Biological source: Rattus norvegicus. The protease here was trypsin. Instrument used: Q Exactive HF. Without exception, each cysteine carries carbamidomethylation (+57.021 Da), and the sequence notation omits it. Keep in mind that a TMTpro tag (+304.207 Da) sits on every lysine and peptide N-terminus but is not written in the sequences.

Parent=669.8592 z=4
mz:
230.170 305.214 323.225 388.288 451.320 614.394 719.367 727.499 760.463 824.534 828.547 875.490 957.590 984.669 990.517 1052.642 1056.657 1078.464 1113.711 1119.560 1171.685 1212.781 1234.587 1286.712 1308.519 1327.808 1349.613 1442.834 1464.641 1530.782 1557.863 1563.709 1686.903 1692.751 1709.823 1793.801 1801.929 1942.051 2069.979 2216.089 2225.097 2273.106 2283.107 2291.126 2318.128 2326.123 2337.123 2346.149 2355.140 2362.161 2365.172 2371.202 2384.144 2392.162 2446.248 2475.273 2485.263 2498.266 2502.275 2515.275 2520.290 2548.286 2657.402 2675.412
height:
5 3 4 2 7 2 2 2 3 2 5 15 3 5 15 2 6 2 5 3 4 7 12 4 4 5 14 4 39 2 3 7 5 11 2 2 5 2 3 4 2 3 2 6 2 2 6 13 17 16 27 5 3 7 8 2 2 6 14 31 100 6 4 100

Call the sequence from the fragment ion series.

Taking the precursor at m/z 669.8592 with its charge of 4+, we get a neutral mass of 2675.408 Da.

y-ion ladder, read starting at the C-terminus, from H2O plus a proton (19.018):
y1 451.320: +432.302 = K(+304.21)
y3 984.669: +533.349 = a gap that may be K(+304.21) + T (this step gives no order)
y4 1113.711: +129.042 = E
y5 1212.781: +99.070 = V
y6 1327.808: +115.027 = D
y7 1442.834: +115.026 = D
y8 1557.863: +115.029 = D
y9 1686.903: +129.040 = E
y10 1801.929: +115.026 = D
y? 2216.089: +414.160 = a gap that this step does not resolve
MH+ - last y ion: 460.33 = R with the terminal +304.21

Reading the b ions from the N-terminus, with a proton (1.007) as the start:
b? 760.463: +759.456 = a gap that this step does not resolve
b? 875.490: +115.027 = D
b? 990.517: +115.027 = D
b? 1119.560: +129.043 = E
b? 1234.587: +115.027 = D
b? 1349.613: +115.026 = D
b? 1464.641: +115.028 = D
b? 1563.709: +99.068 = V
b? 1692.751: +129.042 = E
b? 1793.801: +101.050 = T
From: last b ion; to: whole peptide (MH+ - H2O); difference: 864.60 = a mass that would fit K(+304.21) + K(+304.21)

From b 760.463, y 2216.089 and the neutral mass: 299.13 = a gap that this step does not resolve
From b 1793.801, y 451.320 and the neutral mass: 432.30 = K(+304.21)

These singly charged ions give only part of the sequence: R[gap 299.13]DDEDDDVETKK.

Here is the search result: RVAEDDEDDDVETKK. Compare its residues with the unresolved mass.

299.13 Da is VAE, whose residues add up to 299.148.
The whole peptide comes to 2675.407 Da, against 2675.408 measured.

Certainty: confident, 99%
Peak identities: 305.214 [tag ion], 451.320 [y1], 614.394 [b3-NH3], 760.463 [b4], 875.490 [b5], 984.669 [y3], 990.517 [b6], 1113.711 [y4], 1119.560 [b7], 1212.781 [y5], 1234.587 [b8], 1327.808 [y6], 1349.613 [b9], 1442.834 [y7], 1464.641 [b10], 1557.863 [y8], 1563.709 [b11], 1686.903 [y9], 1692.751 [b12], 1793.801 [b13], 1801.929 [y10], 2216.089 [y14]